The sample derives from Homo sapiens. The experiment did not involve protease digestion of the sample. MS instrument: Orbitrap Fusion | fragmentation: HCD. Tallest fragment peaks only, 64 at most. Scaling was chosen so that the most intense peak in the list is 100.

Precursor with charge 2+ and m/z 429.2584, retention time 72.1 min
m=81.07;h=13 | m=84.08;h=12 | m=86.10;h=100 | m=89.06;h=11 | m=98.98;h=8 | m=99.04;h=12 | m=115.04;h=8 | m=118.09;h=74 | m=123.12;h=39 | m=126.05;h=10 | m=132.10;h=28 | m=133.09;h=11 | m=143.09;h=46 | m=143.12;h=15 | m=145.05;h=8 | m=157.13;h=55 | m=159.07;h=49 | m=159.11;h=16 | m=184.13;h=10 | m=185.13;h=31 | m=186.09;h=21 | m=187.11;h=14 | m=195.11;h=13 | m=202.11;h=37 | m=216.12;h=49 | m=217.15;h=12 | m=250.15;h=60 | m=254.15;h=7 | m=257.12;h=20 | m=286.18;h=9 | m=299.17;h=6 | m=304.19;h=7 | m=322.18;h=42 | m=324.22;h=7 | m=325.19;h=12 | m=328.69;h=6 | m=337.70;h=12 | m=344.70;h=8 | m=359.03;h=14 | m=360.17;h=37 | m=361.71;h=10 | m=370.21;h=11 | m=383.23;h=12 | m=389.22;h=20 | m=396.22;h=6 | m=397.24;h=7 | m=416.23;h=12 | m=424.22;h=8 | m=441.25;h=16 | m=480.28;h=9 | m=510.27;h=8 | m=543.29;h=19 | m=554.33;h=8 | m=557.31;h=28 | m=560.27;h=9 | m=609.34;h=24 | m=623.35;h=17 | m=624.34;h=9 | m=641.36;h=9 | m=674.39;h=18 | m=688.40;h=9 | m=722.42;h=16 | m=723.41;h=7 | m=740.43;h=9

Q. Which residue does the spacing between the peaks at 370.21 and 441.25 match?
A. A residue mass of 71.04, that of alanine (A), matches the observed gap of 71.04.

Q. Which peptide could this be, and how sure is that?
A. AIANAISVV
Estimated probability: 0.99
Other contenders: none in contention

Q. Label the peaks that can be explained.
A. {"imm(L/I)": 86.10, "y1": 118.09, "a2": 157.13, "b2": 185.13, "y2": 217.15, "int ANA": 257.12, "y3-18": 286.18, "int IAN": 299.17, "y3": 304.19, "b4": 370.21, "b5-17": 424.22, "b5": 441.25, "b6": 554.33, "b7-18": 623.35, "b7-17": 624.34, "b7": 641.36, "b8-18": 722.42, "b8": 740.43}

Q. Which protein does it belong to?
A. E3 ubiquitin-protein ligase UBR5 (UBR5, O95071), residues 961 to 969.

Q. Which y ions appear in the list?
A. y1, y2 and y3.